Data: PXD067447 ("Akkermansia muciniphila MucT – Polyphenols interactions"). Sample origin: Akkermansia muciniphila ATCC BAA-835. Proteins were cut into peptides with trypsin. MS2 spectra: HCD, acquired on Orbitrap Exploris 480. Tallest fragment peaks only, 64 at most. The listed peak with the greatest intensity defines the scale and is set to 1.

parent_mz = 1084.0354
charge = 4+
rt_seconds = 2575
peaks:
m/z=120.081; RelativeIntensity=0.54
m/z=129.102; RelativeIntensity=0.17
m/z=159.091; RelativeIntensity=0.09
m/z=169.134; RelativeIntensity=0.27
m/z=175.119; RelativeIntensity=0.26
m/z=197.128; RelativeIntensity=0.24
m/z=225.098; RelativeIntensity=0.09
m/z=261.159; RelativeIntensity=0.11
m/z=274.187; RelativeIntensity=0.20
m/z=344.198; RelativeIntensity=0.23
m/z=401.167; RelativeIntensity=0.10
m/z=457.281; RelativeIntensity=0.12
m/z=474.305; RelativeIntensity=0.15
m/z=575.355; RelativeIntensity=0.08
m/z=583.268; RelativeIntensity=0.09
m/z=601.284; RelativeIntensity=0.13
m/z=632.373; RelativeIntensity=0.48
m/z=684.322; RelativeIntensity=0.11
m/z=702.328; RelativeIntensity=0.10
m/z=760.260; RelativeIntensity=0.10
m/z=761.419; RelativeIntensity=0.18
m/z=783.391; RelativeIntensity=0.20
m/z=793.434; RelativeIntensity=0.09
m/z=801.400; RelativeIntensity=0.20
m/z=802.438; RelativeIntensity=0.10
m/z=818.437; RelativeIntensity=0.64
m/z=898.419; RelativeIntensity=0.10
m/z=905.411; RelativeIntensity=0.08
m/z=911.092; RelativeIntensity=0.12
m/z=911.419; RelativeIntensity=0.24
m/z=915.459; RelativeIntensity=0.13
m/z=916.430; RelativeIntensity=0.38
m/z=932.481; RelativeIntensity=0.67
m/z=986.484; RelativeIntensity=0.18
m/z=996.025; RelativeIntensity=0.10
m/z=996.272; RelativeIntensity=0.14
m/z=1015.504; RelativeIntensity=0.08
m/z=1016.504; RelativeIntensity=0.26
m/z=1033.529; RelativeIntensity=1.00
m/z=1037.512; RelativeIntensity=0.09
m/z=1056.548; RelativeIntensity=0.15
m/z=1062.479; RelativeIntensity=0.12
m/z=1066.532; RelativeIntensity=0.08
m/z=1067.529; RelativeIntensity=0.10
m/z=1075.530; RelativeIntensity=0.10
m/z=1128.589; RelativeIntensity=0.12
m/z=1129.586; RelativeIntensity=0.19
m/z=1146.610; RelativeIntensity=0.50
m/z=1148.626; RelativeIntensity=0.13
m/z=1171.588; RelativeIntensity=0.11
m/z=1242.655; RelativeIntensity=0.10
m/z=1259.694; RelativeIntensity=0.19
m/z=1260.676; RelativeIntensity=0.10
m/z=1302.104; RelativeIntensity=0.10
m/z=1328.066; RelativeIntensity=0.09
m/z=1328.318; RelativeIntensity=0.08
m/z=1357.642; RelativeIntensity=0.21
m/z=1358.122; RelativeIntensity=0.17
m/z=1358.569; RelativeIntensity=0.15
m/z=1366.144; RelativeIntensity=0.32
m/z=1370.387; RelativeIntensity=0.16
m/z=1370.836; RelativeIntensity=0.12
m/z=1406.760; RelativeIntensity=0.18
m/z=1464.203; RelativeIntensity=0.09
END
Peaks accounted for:
  1033.529 y10
  932.481 y9
  818.437 y8
  120.081 F immonium
  1146.610 y11
  632.373 y6
  916.430 b9
  169.134 PV-CO internal
  1016.504 y10-NH3
  175.119 y1
  197.128 PV internal
  344.198 PVF internal
  783.391 b8-H2O
  274.187 y2
  801.400 b8
  1259.694 y12
  1129.586 y11-NH3
  761.419 y7
  1406.760 y13
  986.484 b18++
  474.305 y4
  915.459 y9-NH3
  601.284 b6
  1128.589 y11-H2O
  457.281 y4-NH3
  684.322 b7-H2O
  261.159 FL internal
  401.167 b4
  702.328 b7
  1242.655 y12-NH3
  898.419 b9-H2O
  793.434 y15-NH3++
  583.268 b6-H2O
  1066.532 y20++
  575.355 y5
  1015.504 y10-H2O
Top candidate: LGDDSLTVDPNLKDFQNVTEDNGNEPVFLLTNGEGTTVVR - near certain
Modifications: none | Monoisotopic mass: 4332.1034 Da | Error: +2.1 ppm | Share of listed intensity explained: 71% | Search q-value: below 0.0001 | Protein match: Sodium ion-translocating decarboxylase, beta subunit (Amuc_0204, B2UM99) | Position in protein: 158-197 | Species: Akkermansia muciniphila